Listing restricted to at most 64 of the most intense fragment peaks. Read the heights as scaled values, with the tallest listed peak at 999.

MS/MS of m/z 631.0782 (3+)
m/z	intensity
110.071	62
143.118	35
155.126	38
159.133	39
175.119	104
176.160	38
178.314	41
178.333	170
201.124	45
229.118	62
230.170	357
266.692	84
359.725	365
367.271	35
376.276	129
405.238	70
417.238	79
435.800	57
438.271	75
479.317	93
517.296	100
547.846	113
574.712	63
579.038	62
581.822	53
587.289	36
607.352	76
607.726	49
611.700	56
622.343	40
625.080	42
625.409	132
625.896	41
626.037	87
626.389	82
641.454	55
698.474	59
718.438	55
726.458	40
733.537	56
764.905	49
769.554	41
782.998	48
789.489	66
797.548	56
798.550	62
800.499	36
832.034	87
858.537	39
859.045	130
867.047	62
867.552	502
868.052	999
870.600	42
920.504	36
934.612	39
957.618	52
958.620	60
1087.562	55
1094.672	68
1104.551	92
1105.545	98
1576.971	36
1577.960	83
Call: AVLK[TMT6plex]GVHSHK[TMT6plex]K[TMT6plex]
Estimated probability: 0.99
Mods: a TMT 6/10/11-plex tag on K4, a TMT 6/10/11-plex tag on K10 and a TMT 6/10/11-plex tag on K11
Molecular formula: C78[13C]12H154N21[15N]3O19
Theoretical neutral mass: 1890.2136 Da
Explained intensity: 27%
Protein: Large ribosomal subunit protein uL23 (RPL23A, P62750)
Protein's organism: Homo sapiens
Neutral mass: 1890.213 Da
Residues the ladder does not order: A1-K4
Identified fragments:
imm. H 110.071
a2 143.118
cleaved tag 230.170
y2++ 367.271
y1 376.276
y3++ 435.800
y4++ 479.317
y5++ 547.846
prec-H2O+++ 625.080
prec-NH3+++ 625.409
y7++ 625.896
b4 641.454
b5 698.474
y2 733.537
a6 769.554
b6 797.548
y3 870.600
b7 934.612
y4 957.618
y4 isotope 958.620
y5 1094.672

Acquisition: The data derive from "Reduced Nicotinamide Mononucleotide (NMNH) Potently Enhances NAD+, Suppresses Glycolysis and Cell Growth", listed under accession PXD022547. Derived from Homo sapiens. Sample conditions: material: cultured cells. Proteins were proteolysed with trypsin. Instrument = Orbitrap Fusion Lumos; fragmentation = HCD.